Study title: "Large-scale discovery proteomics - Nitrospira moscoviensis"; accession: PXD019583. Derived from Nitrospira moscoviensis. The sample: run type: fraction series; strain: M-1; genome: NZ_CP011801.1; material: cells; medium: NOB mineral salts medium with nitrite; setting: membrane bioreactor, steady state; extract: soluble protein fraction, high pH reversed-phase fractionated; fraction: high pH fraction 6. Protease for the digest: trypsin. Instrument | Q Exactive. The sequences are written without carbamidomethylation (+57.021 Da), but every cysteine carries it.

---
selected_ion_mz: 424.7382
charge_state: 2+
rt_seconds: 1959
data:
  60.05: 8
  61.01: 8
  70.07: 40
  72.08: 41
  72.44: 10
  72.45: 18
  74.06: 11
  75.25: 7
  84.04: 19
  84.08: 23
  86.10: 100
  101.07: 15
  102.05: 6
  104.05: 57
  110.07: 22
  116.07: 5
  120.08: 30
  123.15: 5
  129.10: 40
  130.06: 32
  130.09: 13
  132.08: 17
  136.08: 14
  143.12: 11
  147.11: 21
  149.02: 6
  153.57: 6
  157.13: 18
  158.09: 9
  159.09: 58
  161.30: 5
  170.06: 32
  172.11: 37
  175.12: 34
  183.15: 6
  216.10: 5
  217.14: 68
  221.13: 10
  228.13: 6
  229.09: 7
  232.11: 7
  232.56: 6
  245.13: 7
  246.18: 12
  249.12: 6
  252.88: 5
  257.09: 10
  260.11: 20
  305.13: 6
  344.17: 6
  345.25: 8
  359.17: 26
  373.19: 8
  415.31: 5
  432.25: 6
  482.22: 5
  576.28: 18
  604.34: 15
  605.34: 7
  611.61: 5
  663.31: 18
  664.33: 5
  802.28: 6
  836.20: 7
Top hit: MIMQVVK [80%]; or another sequence or form [20%]
Precursor neutral mass: 847.462 Da
Peak identities:
| m/z | ion |
|---|---|
| 72.08 | immonium V |
| 84.04 | immonium Q-NH3 |
| 84.08 | immonium K-NH3 |
| 86.10 | immonium L/I |
| 101.07 | immonium Q |
| 104.05 | immonium M |
| 129.10 | y1-H2O |
| 130.09 | y1-NH3 |
| 147.11 | y1 |
| 217.14 | a2 |
| 245.13 | b2 |
| 246.18 | y2 |
| 345.25 | y3 |
| 359.17 | internal-MQV |
| 373.19 | internal-IMQ |
| 604.34 | y5 |